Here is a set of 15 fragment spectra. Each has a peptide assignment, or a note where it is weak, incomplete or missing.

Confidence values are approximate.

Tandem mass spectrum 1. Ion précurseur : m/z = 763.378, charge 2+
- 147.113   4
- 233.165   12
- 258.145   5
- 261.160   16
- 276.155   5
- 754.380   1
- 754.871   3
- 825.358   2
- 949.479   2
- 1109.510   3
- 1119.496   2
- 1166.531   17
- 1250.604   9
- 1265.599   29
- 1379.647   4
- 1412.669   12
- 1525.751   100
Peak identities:
y_1: 147.113
a_2: 233.165
y_2-H2O: 258.145
b_2: 261.160
y_2: 276.155
parent-H2O^2+: 754.380
parent-NH3^2+: 754.871
y_7: 825.358
b_9: 949.479
y_10: 1109.510
y_11: 1166.531
b_12: 1250.604
y_12: 1265.599
b_13: 1379.647
y_13: 1412.669
parent: 1525.751
Proposed sequence: IFVGGLNPEATEEK, carrying a sodium ion in place of a proton (+21.982 Da) at an undetermined site
Match probability: 0.90

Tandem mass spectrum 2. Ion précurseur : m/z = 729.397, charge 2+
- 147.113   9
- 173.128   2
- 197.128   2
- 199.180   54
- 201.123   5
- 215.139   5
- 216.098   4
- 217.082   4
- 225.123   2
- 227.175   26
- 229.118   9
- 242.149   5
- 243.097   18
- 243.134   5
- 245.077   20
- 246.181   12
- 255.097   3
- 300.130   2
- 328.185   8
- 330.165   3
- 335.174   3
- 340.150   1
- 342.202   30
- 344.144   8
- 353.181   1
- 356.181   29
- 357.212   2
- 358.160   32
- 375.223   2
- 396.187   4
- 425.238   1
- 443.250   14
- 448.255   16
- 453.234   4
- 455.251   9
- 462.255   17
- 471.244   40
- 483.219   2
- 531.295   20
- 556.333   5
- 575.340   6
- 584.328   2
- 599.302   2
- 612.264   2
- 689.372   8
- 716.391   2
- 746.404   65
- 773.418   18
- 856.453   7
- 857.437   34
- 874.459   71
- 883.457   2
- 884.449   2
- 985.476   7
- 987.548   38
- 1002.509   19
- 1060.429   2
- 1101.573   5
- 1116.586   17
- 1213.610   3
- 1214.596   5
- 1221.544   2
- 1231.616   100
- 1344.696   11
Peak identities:
y_1: 147.113
internal-LS-CO: 173.128
a_2: 199.180
internal-LS: 201.123
internal-EI-CO: 215.139
internal-SE: 217.082
internal-EI-H2O: 225.123
b_2: 227.175
internal-LD: 229.118
internal-IQ: 242.149
internal-EI: 243.134
internal-DE: 245.077
y_2: 246.181
internal-QGN: 300.130
internal-LSE: 330.165
internal-LDE-H2O: 340.150
b_3: 342.202
y_3-H2O: 357.212
internal-LDE: 358.160
y_3: 375.223
a_4: 443.250
b_4-H2O: 453.234
y_4: 462.255
b_4: 471.244
a_5: 556.333
y_5: 575.340
b_5: 584.328
y_7: 746.404
y_8-H2O: 856.453
y_8-NH3: 857.437
y_8: 874.459
b_8: 883.457
y_9: 987.548
y_10: 1116.586
y_11-H2O: 1213.610
y_11-NH3: 1214.596
y_11: 1231.616
y_12: 1344.696
Proposed sequence: ILDEIQGNLSEVK
Match probability: 0.75

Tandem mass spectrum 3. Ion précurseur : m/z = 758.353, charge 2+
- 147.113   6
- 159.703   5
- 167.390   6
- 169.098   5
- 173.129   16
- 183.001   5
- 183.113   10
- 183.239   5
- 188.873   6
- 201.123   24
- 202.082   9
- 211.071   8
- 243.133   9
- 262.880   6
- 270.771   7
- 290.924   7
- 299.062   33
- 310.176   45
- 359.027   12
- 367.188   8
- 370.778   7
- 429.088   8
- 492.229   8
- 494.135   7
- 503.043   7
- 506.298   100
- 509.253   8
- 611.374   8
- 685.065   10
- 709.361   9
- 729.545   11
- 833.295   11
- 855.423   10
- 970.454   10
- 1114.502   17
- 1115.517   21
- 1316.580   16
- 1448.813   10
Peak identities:
y_1: 147.113
a_2: 173.129
b_2-H2O: 183.113
b_2: 201.123
internal-SN: 202.082
y_2: 310.176
y_4: 506.298
y_7: 855.423
y_8: 970.454
y_10: 1114.502
Proposed sequence: ISSNGSDFSDPVYK
Match probability: 0.99
Intensity explained: 49%

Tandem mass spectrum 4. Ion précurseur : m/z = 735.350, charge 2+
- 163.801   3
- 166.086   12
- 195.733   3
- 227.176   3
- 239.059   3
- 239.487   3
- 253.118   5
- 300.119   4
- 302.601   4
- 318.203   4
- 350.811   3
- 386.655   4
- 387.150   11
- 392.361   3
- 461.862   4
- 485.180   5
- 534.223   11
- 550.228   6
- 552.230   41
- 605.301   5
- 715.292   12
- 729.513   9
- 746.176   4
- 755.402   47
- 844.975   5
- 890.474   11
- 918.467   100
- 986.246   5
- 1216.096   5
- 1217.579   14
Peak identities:
y_1: 166.086
y_2: 253.118
internal-PSD: 300.119
internal-PSDS: 387.150
y_5-H2O: 534.223
y_5: 552.230
y_6: 715.292
b_7: 755.402
a_8: 890.474
b_8: 918.467
b_11: 1217.579
Proposed sequence: ERPTSAIYPSDSF
Match probability: 0.80

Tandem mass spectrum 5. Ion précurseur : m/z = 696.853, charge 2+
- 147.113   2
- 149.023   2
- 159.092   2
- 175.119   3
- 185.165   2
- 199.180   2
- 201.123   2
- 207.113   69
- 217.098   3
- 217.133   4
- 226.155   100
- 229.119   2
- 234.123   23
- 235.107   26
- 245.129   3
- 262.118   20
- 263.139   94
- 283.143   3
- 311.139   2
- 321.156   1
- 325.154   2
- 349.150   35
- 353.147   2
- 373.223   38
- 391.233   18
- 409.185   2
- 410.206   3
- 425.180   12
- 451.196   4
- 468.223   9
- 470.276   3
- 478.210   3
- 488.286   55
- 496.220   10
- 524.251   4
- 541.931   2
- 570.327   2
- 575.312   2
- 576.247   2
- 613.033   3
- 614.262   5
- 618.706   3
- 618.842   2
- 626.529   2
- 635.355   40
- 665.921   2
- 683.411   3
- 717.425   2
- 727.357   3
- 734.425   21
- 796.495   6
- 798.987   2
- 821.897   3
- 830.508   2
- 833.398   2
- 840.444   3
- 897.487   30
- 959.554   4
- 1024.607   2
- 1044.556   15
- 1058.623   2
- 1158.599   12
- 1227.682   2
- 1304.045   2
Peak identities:
a_2: 207.113
b_2-H2O: 217.098
internal-PK: 226.155
internal-FN-CO: 234.123
b_2: 235.107
y_2-H2O: 245.129
internal-FN: 262.118
y_2: 263.139
internal-FY-CO: 283.143
internal-FY: 311.139
a_3: 321.156
b_3: 349.150
y_3-H2O: 373.223
y_3: 391.233
internal-FNF: 409.185
internal-FYV: 410.206
internal-NFY: 425.180
a_4: 468.223
y_4-H2O: 470.276
b_4-H2O: 478.210
y_4: 488.286
b_4: 496.220
internal-NFYV: 524.251
y_5: 635.355
y_6: 734.425
y_7: 897.487
y_8: 1044.556
y_9: 1158.599
Proposed sequence: SFNFYVFPKPF
Match probability: 0.99
Intensity explained: 88%

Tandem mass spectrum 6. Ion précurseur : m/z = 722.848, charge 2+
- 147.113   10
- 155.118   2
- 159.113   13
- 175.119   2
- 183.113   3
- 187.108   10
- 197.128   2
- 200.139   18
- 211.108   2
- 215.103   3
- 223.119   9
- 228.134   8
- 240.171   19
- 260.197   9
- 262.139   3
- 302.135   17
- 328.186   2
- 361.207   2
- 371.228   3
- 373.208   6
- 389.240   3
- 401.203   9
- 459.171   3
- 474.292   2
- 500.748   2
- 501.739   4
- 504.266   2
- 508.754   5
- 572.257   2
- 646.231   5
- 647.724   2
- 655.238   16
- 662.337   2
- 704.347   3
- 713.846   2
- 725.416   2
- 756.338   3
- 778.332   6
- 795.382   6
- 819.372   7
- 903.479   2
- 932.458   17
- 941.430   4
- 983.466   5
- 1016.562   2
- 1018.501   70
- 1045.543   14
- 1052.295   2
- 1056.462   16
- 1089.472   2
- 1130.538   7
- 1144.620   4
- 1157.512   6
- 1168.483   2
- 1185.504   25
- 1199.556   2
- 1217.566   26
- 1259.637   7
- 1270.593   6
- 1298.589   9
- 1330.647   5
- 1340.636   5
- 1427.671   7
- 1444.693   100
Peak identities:
y_1: 147.113
a_2: 200.139
b_2-NH3: 211.108
b_2: 228.134
y_2: 260.197
y_3-H2O: 371.228
y_3: 389.240
y_4: 504.266
parent-H2O^2+: 713.846
y_6: 756.338
b_8: 941.430
y_8: 983.466
b_9: 1056.462
y_9: 1130.538
a_10: 1157.512
b_10-NH3: 1168.483
b_10: 1185.504
y_10-H2O: 1199.556
y_10: 1217.566
a_11: 1270.593
b_11: 1298.589
y_11: 1330.647
parent: 1444.693
Proposed sequence: NLSFNITEDELK + a sodium ion in place of a proton (+21.982 Da) (site open)
Match probability: 0.90

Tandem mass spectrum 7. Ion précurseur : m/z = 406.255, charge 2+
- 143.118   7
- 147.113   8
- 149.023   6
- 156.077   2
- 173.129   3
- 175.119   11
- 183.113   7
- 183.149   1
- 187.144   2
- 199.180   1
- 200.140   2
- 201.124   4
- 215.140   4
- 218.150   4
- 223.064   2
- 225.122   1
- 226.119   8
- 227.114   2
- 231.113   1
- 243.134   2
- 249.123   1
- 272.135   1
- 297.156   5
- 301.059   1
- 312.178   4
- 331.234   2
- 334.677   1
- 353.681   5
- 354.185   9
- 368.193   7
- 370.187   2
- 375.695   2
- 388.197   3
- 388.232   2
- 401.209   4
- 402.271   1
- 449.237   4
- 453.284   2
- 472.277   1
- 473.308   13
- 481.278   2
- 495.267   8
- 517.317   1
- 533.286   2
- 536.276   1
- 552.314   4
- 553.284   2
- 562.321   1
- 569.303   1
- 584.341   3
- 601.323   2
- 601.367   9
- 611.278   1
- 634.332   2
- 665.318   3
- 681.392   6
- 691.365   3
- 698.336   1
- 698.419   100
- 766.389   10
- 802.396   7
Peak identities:
y_1: 147.113
a_2: 183.149
y_2-H2O: 200.140
y_2-NH3: 201.124
y_2: 218.150
internal-PQ: 226.119
internal-PQA: 297.156
y_3: 331.234
internal-PQAA: 368.193
y_4: 402.271
a_5: 453.284
y_5: 473.308
b_5: 481.278
internal-PQAALA: 552.314
y_6-NH3: 584.341
y_6: 601.367
y_7-NH3: 681.392
y_7: 698.419
Proposed sequence: IPQAALAK
Match probability: 0.99
Intensity explained: 57%

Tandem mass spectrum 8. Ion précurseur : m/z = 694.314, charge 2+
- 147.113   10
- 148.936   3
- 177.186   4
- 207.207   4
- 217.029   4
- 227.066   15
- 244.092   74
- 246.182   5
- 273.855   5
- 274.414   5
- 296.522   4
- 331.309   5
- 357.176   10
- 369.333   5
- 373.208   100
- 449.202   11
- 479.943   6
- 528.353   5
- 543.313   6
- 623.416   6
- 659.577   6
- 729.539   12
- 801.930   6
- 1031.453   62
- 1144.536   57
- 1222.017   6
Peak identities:
y_1: 147.113
b_2-NH3: 227.066
b_2: 244.092
b_3: 357.176
y_3: 373.208
y_5: 543.313
y_9: 1031.453
y_10: 1144.536
Proposed sequence: DQLDDEEGLPEK
Match probability: 0.90
Intensity explained: 76%

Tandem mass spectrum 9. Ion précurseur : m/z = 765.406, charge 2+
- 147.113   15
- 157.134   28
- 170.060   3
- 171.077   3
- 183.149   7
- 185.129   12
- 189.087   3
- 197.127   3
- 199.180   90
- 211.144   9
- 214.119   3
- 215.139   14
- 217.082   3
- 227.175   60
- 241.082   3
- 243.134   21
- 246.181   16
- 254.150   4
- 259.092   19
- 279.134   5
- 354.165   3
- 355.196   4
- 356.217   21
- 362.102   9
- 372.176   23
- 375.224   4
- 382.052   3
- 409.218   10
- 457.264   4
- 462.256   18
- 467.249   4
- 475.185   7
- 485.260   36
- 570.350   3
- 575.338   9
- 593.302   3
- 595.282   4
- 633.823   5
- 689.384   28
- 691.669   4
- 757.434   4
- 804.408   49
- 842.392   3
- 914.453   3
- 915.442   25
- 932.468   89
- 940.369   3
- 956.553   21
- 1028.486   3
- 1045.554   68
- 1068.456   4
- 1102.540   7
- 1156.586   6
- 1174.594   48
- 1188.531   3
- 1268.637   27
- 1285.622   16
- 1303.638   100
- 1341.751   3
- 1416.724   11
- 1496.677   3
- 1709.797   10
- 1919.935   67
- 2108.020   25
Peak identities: nothing assigned
Proposed sequence: unidentified

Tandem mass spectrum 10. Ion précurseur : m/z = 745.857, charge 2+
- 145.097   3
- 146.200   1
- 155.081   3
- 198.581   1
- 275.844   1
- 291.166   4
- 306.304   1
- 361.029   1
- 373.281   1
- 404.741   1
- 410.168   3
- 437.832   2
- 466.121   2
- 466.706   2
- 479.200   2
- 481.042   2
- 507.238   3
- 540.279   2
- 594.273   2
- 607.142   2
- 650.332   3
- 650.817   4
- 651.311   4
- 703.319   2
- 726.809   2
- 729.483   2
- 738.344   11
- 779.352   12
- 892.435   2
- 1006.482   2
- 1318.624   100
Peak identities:
a_2: 145.097
b_2-H2O: 155.081
y_3: 291.166
y_5: 507.238
internal-PGSANL: 540.279
y_6: 594.273
y_8: 779.352
y_9: 892.435
y_10: 1006.482
y_14: 1318.624
Proposed sequence: TAPGSANLGQSTN[+0.9840]GSK
Match probability: 0.85
Intensity explained: 73%

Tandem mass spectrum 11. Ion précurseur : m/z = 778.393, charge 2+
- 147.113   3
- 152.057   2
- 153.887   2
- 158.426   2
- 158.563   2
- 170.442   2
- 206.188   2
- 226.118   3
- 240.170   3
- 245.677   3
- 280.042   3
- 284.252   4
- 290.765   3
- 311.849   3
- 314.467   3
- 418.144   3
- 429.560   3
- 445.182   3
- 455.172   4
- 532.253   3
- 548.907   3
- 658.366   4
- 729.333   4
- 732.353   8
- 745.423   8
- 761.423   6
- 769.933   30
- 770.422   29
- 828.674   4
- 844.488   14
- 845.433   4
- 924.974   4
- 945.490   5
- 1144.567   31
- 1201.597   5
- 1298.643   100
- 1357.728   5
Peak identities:
y_1: 147.113
y_7: 732.353
y_8: 845.433
y_11: 1144.567
y_12: 1201.597
y_13: 1298.643
Proposed sequence: SGLPGPMALGNDLADK
Match probability: 0.90
Intensity explained: 48%

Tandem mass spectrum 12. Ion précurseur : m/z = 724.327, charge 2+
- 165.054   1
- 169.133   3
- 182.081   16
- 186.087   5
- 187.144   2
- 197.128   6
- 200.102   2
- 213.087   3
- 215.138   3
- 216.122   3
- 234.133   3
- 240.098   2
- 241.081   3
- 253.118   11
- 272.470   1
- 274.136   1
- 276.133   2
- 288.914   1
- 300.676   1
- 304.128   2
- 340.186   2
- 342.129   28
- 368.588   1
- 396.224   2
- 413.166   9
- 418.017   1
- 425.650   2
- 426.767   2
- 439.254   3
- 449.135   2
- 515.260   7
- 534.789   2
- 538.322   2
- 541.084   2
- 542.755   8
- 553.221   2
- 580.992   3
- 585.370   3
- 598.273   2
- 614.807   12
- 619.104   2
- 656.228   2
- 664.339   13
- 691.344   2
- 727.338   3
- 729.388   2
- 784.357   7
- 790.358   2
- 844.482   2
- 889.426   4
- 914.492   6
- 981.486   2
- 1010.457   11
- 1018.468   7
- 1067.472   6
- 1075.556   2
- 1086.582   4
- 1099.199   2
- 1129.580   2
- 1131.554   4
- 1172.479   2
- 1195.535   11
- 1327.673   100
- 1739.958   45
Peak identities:
y_1: 182.081
a_2: 187.144
b_2-H2O: 197.128
b_2: 215.138
y_2: 253.118
b_4: 515.260
internal-PDGPEG: 553.221
b_11^2+: 598.273
b_6: 727.338
b_7: 784.357
b_9: 1010.457
b_10: 1067.472
b_11: 1195.535
Proposed sequence: ITYHPDGPEGQAY
Match probability: 0.99
Intensity explained: 21%

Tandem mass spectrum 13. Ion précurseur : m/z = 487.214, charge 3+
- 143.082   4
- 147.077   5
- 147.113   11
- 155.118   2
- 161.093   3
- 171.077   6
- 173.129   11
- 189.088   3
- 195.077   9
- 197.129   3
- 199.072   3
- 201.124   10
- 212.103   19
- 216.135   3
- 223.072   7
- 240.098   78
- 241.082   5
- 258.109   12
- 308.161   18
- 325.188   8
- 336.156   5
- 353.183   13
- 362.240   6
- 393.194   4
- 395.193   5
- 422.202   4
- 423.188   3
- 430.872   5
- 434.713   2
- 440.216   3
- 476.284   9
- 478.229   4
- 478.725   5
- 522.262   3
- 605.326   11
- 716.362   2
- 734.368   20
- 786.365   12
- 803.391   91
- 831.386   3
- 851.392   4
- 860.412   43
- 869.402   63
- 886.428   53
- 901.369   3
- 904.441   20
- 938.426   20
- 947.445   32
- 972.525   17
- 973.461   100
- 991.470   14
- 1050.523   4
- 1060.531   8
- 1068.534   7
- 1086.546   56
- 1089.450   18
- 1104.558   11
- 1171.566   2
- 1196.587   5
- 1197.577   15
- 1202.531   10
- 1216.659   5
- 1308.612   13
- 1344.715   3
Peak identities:
y_1: 147.113
b_2-H2O: 240.098
b_2-NH3: 241.082
b_2: 258.109
b_3-H2O: 353.183
y_3: 362.240
b_4-H2O: 440.216
y_4: 476.284
y_5: 605.326
y_6-H2O: 716.362
y_6: 734.368
y_7-H3PO4: 803.391
y_7: 901.369
y_8-H3PO4: 904.441
y_9-H3PO4: 991.470
y_9: 1089.450
y_10-H3PO4: 1104.558
y_10: 1202.531
Proposed sequence: EQLSTS[+79.9663]EENSKK
Match probability: 0.98
Intensity explained: 35%

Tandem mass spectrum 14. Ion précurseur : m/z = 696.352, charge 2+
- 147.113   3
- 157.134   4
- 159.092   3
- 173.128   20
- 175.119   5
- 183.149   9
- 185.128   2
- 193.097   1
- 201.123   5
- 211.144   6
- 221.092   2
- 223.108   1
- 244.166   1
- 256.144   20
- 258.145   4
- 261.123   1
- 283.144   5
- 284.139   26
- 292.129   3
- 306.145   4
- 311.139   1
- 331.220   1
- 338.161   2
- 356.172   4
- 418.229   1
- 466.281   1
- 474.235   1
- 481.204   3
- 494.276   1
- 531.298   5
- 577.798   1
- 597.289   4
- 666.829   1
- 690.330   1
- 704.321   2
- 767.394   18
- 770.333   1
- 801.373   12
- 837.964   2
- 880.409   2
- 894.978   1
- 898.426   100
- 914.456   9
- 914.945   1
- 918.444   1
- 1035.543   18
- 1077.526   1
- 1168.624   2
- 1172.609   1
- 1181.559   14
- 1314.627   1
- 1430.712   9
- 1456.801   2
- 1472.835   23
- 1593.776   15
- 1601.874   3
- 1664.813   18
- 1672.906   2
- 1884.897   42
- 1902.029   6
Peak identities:
y_1: 147.113
immonium W: 159.092
a_2: 183.149
y_2-NH3: 201.123
b_2: 211.144
y_4: 418.229
a_4: 466.281
internal-PPGND: 481.204
b_4: 494.276
y_7: 704.321
y_8: 801.373
y_9-H2O: 880.409
y_9: 898.426
y_11: 1181.559
Proposed sequence: PLPWPPGNDEAAK
Match probability: 0.99
Intensity explained: 35%

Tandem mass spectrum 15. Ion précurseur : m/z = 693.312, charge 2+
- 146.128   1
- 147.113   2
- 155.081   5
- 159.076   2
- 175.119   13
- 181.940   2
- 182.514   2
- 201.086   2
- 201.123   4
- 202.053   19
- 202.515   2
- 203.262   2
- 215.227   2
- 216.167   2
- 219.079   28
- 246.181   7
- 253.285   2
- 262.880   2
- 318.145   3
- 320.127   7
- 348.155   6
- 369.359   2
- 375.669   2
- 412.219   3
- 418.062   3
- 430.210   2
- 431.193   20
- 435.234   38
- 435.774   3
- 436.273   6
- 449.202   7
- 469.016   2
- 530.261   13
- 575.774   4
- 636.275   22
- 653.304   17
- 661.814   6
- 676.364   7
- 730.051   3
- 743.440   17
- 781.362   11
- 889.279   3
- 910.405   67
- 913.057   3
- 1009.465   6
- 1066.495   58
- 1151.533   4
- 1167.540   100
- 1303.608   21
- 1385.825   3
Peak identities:
b_2-CH4SO: 155.081
internal-TG: 159.076
y_1: 175.119
b_2: 219.079
b_3: 320.127
b_5-CH4SO: 412.219
y_3: 435.234
y_4-NH3: 636.275
y_4: 653.304
y_5: 781.362
y_6: 910.405
y_7: 1009.465
y_8: 1066.495
y_9: 1167.540
Proposed sequence: AM[+15.9949]TGVEQW[+31.9898]PYR
Match probability: 0.90
Intensity explained: 66%

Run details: The analysed material came from Mus musculus. Desthiobiotinylated in vitro transcribed RNA probes on streptavidin beads incubated with differentiated CAD or N2a cell lysate; eluates TCA-precipitated, microwave-assisted trypsin digestion; nanoAcquity UPLC with Q Exactive, HCD; MaxQuant label-free. Digestion: trypsin. The measurements were made on Q Exactive HF. Charge deconvolution was applied to those fragments whose charge was readable.